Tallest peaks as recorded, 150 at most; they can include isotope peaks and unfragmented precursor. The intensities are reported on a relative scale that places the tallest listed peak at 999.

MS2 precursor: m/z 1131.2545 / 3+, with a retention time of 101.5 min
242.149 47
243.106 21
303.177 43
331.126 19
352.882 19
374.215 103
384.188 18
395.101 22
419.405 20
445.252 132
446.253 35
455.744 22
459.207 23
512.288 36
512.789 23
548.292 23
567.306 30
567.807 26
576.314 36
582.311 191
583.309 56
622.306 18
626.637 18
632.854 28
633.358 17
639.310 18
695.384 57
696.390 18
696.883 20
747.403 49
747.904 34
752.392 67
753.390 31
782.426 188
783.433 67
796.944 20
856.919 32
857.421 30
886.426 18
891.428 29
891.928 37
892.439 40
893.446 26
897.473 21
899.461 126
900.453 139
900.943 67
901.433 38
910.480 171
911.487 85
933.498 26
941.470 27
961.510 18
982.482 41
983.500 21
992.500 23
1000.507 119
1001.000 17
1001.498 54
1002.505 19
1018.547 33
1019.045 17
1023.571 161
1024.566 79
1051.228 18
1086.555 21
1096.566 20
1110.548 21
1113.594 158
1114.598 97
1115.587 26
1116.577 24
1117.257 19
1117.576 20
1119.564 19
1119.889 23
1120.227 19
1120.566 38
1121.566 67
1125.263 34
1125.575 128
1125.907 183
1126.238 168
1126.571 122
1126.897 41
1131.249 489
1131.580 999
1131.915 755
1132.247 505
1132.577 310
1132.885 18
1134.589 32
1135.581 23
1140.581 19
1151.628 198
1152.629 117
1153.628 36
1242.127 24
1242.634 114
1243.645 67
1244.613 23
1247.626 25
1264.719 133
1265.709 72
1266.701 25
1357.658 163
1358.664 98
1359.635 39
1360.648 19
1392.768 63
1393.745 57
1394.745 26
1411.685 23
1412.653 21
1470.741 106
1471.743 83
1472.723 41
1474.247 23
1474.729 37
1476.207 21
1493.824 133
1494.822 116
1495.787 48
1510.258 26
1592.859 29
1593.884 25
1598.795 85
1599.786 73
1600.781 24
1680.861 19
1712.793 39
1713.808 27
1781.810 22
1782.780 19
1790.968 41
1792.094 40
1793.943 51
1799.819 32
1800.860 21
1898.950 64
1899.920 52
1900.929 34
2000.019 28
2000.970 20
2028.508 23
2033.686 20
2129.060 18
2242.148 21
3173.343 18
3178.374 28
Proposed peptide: (pyro)-QELRELFTIEDLQNSVTQLQLQSLHAAQR 0.99
Modifications: cyclisation to pyroglutamate on the N-terminus; Molecular formula: C147H239N43O49; Calculated monoisotopic mass: 3390.7532 Da; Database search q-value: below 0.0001; Protein: DNA excision repair protein ERCC-6-like (ERCC6L, Q2NKX8); Protein's organism: Homo sapiens; Measured neutral mass: 3390.742 Da; Residues the ladder does not order: Q1-E2, L3-E5, Q28-R29
Explained peaks:
242.149 int. LQ
243.106 int. QN
303.177 y2
374.215 y3
445.252 y4
446.253 y4 isotope
455.744 y8++
459.207 int. TIED
512.288 y9++
512.789 y9++ isotope
548.292 b9-H2O++
567.306 y10-H2O++
567.807 y10-H2O++ isotope
576.314 y10++
582.311 y5
632.854 y11++
633.358 y11++ isotope
639.310 b5
695.384 y6
696.390 y6 isotope
696.883 y12++
747.403 y13++
747.904 y13++ isotope
752.392 b6
753.390 b6 isotope
782.426 y7
783.433 y7 isotope
796.944 y14++
856.919 b14++
857.421 b14++ isotope
891.428 b15-H2O++
891.928 b15-NH3++
897.473 y16++
899.461 b7
900.453 b15++
910.480 y8
911.487 y8 isotope
941.470 b16-NH3++
961.510 y17++
982.482 b8-H2O
983.500 b8-NH3
1000.507 b8
1023.571 y9
1024.566 y9 isotope
1051.228 y27+++
1096.566 b9-NH3
1113.594 b9
1114.598 b9 isotope
1125.263 p-H2O+++
1125.575 p-NH3+++
1125.907 p-NH3+++ isotope
1126.238 p-NH3+++ 2nd isotope
1126.571 p-NH3+++ 3rd isotope
1131.249 p+++
1131.580 p+++ isotope
1131.915 p+++ 2nd isotope
1132.247 p+++ 3rd isotope
1134.589 y10-NH3
1151.628 y10
1152.629 y10 isotope
1153.628 y10 2nd isotope
1242.634 b10
1243.645 b10 isotope
1264.719 y11
1357.658 b11
1358.664 b11 isotope
1392.768 y12
1470.741 b12
1471.743 b12 isotope
1474.247 b25++
1493.824 y13
1494.822 y13 isotope
1592.859 y14
1598.795 b13
1599.786 b13 isotope
1600.781 b13 2nd isotope
1793.943 y16
1898.950 b16
2000.019 b17

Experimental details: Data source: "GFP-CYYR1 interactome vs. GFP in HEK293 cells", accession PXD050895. Source organism: Homo sapiens. Sample details: strain: HEK293; material: cell lysate; extract: GFP-Trap affinity pull-down. The protein sample was treated with trypsin for digestion. Instrument: Q Exactive HF-X, HCD.